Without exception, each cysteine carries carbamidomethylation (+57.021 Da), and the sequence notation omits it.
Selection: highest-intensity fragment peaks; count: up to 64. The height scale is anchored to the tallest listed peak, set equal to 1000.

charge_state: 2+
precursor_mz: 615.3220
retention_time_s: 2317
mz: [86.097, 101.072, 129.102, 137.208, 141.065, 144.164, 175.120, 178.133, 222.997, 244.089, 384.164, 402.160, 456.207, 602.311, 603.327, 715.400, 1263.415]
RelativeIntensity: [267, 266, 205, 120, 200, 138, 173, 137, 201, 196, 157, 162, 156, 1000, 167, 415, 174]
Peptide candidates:
1. GTQDILPAESAK	0.90
Chemical formula: C52H88N14O20
Calculated mass: 1228.6299 Da
Bond coverage: 3 of 11
Protein match: Histidine--tRNA ligase (hisS, Q04I50)
Protein positions: 8-19
Organism: Streptococcus pneumoniae
Residues whose order the peaks leave open: G1-D4, P7-K12
Labelled peaks: y6 = 602.311, y7 = 715.400, b4 = 402.160, y1-H2O = 129.102, b2-H2O = 141.065, internal PAESA = 456.207, L/I immonium = 86.097, Q immonium = 101.072

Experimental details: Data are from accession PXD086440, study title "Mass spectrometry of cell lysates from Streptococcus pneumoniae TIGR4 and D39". Species listed for the study: Streptococcus pneumoniae TIGR4 and Streptococcus pneumoniae D39. Experimental condition: strain: TIGR4; genotype: wild type; material: cell lysate; extract: size-exclusion fractions 4-5, >10 kDa, SDS-PAGE band. Enzymatic digestion was performed using trypsin. The experiment used Q Exactive HF as its mass spectrometer.